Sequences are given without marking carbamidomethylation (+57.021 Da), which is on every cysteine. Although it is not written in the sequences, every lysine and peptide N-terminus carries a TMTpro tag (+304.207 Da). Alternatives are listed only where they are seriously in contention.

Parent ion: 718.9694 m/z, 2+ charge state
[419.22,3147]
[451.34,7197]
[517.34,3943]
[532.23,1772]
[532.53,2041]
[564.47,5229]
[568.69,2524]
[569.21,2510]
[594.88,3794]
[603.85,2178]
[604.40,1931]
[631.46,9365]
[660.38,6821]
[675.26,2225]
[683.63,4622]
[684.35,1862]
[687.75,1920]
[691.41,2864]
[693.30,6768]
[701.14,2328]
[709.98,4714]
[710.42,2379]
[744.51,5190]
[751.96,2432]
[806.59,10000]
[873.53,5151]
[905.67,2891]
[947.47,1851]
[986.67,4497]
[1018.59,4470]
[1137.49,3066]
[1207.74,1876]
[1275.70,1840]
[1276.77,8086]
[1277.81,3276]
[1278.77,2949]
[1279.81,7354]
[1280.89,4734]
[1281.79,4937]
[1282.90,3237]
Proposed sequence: NLVLELK
Reliability: confident
Could also be: none close
Modified residues: only the fixed ones
Formula: C54[13C]14H119N11[15N]4O17
Mass error: -1.2 ppm
Precursor neutral mass: 1435.924 Da
Residues whose order the peaks leave open: none
Assignments: y4 806.59; b3 631.46; y1 451.34; y2 564.47; b4 744.51; b5 873.53; p-H2O^2 709.98; b6 986.67; y6 1018.59; b1 419.22; y5 905.67; b2 532.53

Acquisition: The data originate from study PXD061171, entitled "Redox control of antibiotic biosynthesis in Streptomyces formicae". Organism of origin: Streptomyces formicae. Recorded for this sample: material: whole-cell biomass; medium: SFM agar; time: 5 days growth. The enzyme used for digestion was trypsin. The spectra come from Orbitrap Eclipse, and fragmentation was by CID. Fragment masses are of low resolution, good to about 0.5 m/z.